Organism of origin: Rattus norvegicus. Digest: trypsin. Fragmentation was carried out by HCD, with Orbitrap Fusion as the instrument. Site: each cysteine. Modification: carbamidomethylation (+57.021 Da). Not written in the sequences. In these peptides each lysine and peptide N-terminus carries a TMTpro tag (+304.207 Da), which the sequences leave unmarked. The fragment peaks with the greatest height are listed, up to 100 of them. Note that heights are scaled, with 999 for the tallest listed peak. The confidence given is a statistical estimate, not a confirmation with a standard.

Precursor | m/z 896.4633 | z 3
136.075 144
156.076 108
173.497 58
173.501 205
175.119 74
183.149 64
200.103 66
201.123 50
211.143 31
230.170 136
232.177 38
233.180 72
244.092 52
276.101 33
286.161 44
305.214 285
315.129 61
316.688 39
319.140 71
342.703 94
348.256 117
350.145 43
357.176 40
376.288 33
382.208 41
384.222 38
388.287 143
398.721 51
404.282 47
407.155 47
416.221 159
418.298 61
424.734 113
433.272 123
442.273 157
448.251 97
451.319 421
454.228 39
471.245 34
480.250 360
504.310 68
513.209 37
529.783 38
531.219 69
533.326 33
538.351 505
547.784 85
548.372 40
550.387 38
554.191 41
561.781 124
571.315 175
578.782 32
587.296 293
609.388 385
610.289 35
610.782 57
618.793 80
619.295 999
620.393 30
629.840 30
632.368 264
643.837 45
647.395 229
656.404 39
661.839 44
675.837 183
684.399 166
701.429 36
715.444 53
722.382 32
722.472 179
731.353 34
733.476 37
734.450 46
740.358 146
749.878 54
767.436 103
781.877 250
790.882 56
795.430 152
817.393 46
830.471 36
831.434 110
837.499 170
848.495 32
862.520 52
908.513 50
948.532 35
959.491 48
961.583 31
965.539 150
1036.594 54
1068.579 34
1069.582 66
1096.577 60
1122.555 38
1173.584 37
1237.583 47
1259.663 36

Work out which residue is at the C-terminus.
K = lysine.

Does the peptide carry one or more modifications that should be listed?
Yes; oxidation on M4.

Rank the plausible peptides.
HELM[Oxidation]QYDLETAAQDLASK, probability 99%

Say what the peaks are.
451.319 y1, 538.351 y2, 609.388 y3, 722.472 y4, 837.499 y5, 1036.594 y7, 442.273 b1, 571.315 b2, 286.161 b2^2+, 684.399 b3, 342.703 b3^2+, 831.434 b4, 416.221 b4^2+, 959.491 b5, 480.250 b5^2+, 1122.555 b6, 561.781 b6^2+, 1237.583 b7, 619.295 b7^2+, 675.837 b8^2+, 740.358 b9^2+, 790.882 b10^2+, 948.532 y6-NH3, 767.436 b4-CH4SO, 471.245 b5-H2O^2+, 1173.584 b7-CH4SO, 610.289 b7-H2O^2+, 610.782 b7-NH3^2+, 731.353 b9-H2O^2+, 781.877 b10-H2O^2+, 817.393 b11-H2O^2+, 656.404 a3, 200.103 int. AQ, 244.092 int. QD, 276.101 int. M[Oxidation]Q, 315.129 int. AQD, 357.176 int. QDL, 407.155 int. QYD, 554.191 int. M[Oxidation]QYD, 136.075 Y immonium, 305.214 cleaved tag

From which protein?
Sorting nexin-4 (Snx4, A0A8I6AAD8), residues 321 to 338 (shared; other genes: 1).

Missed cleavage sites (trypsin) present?
None present.

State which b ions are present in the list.
b1, b2, b3, b4, b5, b6, b7, b8, b9 and b10.